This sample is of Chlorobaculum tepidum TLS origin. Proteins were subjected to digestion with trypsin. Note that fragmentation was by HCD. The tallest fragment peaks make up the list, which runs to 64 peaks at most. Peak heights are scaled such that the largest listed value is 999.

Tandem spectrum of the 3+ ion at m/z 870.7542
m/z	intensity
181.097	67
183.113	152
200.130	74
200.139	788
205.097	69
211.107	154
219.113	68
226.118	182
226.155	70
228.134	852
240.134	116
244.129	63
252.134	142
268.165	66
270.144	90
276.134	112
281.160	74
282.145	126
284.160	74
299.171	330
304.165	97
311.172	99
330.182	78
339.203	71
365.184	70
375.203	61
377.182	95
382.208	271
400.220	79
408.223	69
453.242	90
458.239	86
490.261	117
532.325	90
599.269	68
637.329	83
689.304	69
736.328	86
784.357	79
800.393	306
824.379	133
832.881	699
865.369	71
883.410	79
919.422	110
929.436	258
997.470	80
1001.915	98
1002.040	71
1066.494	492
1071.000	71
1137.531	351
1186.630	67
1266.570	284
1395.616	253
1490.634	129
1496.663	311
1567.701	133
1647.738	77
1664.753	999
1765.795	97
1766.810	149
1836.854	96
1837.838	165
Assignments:
490.26 → y4+
637.33 → y5+ +F
800.39 → y6+ +Y
929.44 → y7+ +E
1066.49 → y8+ +H
1137.53 → y9+ +A
1266.57 → y10+ +E
1395.62 → y11+ +E
1496.66 → y12+ +T
1567.70 → y13+ +A
784.36 → y13++
1664.75 → y14+ +P
832.88 → y14++
1765.80 → y15+ +T
883.41 → y15++
1836.85 → y16+ +A
228.13 → b2+ +NL
299.17 → b3+ +A
400.22 → b4+ +T
689.30 → y11-H2O++
1647.74 → y14-NH3+
211.11 → b2-NH3+
281.16 → b3-H2O+
282.15 → b3-NH3+
382.21 → b4-H2O+
453.24 → b5-H2O+
200.14 → a2+
205.10 → int FG
219.11 → int AF
226.12 → int ATA-H2O
244.13 → int ATA
252.13 → int ATP-H2O
270.14 → int ATP
276.13 → int AFG
304.17 → int FGV
375.20 → int AFGV
377.18 → int TAFG
599.27 → int PATEEA
1766.81 → y15+ M+1
Call: NLATAFGVATPATEEAHEYFSIDR (secure)
Modifications: none; Share of listed intensity explained: 79%; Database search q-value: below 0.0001; Neutral mass: 2609.241 Da; Order not fixed by the main ion series: N1-L2, A5-V8, S21-R24